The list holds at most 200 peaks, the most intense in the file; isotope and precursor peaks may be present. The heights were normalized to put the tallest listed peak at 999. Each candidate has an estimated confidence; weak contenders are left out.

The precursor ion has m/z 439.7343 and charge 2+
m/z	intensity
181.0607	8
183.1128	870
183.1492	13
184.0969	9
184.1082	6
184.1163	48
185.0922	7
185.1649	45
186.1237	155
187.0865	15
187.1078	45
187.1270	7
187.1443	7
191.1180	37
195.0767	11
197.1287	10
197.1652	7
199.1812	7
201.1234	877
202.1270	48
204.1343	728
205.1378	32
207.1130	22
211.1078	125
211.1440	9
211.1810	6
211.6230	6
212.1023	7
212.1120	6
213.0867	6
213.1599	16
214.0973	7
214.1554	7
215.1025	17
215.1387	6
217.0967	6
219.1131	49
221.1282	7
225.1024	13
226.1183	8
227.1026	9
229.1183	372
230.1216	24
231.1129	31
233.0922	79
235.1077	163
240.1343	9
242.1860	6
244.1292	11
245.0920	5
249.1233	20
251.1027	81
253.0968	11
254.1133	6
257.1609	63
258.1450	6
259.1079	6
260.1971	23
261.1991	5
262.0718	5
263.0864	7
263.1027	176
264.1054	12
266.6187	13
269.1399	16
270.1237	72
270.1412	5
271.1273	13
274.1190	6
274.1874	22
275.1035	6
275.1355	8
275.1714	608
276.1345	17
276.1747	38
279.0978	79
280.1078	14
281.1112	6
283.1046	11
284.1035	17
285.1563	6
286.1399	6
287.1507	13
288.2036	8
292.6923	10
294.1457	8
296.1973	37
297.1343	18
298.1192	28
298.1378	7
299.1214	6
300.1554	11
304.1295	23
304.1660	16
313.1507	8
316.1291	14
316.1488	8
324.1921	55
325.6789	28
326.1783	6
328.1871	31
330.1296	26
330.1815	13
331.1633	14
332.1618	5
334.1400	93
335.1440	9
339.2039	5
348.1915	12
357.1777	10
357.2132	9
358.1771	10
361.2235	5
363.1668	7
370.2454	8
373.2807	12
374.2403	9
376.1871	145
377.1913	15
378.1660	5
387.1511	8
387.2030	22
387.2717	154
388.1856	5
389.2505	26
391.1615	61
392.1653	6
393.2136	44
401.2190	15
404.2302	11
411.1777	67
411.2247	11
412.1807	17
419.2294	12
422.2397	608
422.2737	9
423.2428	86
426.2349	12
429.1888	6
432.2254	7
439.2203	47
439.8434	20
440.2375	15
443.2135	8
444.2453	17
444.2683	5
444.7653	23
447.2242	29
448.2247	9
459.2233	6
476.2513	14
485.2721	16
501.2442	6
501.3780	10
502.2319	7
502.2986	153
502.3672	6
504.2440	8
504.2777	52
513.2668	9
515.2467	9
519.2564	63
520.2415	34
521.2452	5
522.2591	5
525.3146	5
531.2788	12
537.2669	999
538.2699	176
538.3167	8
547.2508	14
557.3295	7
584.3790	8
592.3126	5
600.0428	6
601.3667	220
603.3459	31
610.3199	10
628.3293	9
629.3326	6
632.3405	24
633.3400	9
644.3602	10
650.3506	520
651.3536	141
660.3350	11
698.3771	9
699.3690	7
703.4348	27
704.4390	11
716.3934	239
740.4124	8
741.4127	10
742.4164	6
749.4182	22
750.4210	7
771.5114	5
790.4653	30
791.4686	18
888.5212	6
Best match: EVIDFAGK
Estimated confidence: 99%
Elemental formula: C40H63N9O13
Calculated monoisotopic mass: 877.4545 Da
Explained intensity: 65%
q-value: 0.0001
Organism: Chlorobaculum tepidum
Measured neutral mass: 877.454 Da
Matched peaks: internal-VI-CO at 185.1649, y2-H2O at 186.1237, y2-NH3 at 187.1078, y2-H2O 13C at 187.1270, internal-FA-CO at 191.1180, a2 at 201.1234, a2 13C at 202.1270, y2 at 204.1343, y2 13C at 205.1378, b2-H2O at 211.1078, y4²⁺ at 211.6230, internal-VI at 213.1599, internal-FA at 219.1131, b2 at 229.1183, b2 13C at 230.1216, internal-DF-CO at 235.1077, y3-H2O at 257.1609, y3-NH3 at 258.1450, internal-DF at 263.1027, internal-DF 13C at 264.1054, y5²⁺ at 269.1399, y3 at 275.1714, internal-FAG at 276.1345, y3 13C at 276.1747, b3-H2O at 324.1921, y6²⁺ at 325.6789, y6²⁺ 13C at 326.1783, internal-VID at 328.1871, internal-DFA at 334.1400, internal-DFA 13C at 335.1440, internal-IDF at 376.1871, internal-IDF 13C at 377.1913, internal-DFAG at 391.1615, internal-DFAG 13C at 392.1653, y4-H2O at 404.2302, y4 at 422.2397, y4 13C at 423.2428, internal-IDFA at 447.2242, internal-IDFA 13C at 448.2247, y5-H2O at 519.2564, y5-NH3 at 520.2415, y5-NH3 13C at 521.2452, y5 at 537.2669, y5 13C at 538.2699, y6-H2O at 632.3405, y6-H2O 13C at 633.3400, y6 at 650.3506, y6 13C at 651.3536, y7 at 749.4182, y7 13C at 750.4210
Probably mixed in: YDVDIVR, charge 2, m/z 440.23; its peaks: y2 at 274.1874, b2 at 279.0978, b3 at 378.1660, y3 at 387.2717, y4 at 502.2986, y5 at 601.3667, y6 at 716.3934

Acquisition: Sample: Chlorobaculum tepidum TLS. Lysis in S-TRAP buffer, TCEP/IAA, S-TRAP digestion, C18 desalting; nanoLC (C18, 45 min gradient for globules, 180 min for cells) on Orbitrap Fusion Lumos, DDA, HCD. Conditions of this sample: material: whole cell lysate; time: 40 hours post incubation. The protein sample was treated with trypsin for digestion. Frag. method: HCD.